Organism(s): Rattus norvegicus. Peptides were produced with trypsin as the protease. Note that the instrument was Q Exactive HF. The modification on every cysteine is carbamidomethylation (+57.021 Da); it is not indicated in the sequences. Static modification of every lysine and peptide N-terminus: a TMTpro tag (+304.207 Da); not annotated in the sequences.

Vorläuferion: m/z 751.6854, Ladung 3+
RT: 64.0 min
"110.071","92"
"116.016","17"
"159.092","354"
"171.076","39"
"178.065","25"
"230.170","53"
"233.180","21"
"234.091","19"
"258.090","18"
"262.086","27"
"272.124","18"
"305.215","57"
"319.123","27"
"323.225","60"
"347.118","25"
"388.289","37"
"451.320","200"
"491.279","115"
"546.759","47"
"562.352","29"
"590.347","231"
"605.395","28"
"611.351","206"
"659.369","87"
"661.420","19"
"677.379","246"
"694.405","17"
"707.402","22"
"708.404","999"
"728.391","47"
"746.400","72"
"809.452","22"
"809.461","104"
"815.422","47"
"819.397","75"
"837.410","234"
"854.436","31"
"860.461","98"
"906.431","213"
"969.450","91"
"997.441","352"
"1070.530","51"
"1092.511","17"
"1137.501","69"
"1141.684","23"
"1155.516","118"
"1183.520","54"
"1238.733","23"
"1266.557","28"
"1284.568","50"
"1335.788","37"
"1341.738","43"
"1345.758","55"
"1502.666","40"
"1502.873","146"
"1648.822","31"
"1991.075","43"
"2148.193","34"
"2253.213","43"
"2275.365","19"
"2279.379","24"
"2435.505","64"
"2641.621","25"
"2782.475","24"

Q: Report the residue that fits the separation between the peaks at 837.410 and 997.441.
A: Spacing 160.031 -> cysteine (C) with carbamidomethylation, residue mass 160.031.

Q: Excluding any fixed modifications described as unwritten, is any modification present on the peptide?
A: No modification to report.

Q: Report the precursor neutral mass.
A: Evaluating 3 × (m/z − 1.00728) gives 2252.034 Da.

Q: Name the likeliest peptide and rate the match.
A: GEVSCCWTCTPCK (secure, 99%)

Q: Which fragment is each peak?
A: 451.320 y1; 611.351 y2; 708.404 y3; 809.452 y4; 1070.530 y6; 491.279 b2; 590.347 b3; 677.379 b4; 837.410 b5; 997.441 b6; 1183.520 b7; 1284.568 b8; 659.369 b4-H2O; 819.397 b5-H2O; 1266.557 b8-H2O; 562.352 a3; 969.450 a6; 234.091 int. TC-CO; 258.090 int. PC; 262.086 int. TC; 319.123 int. CW-CO; 347.118 int. CW; 159.092 imm W; 305.215 cleaved tag

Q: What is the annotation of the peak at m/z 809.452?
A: Peak m/z 809.452 -> y4: the last 4 residues (TPCK), charge 1+.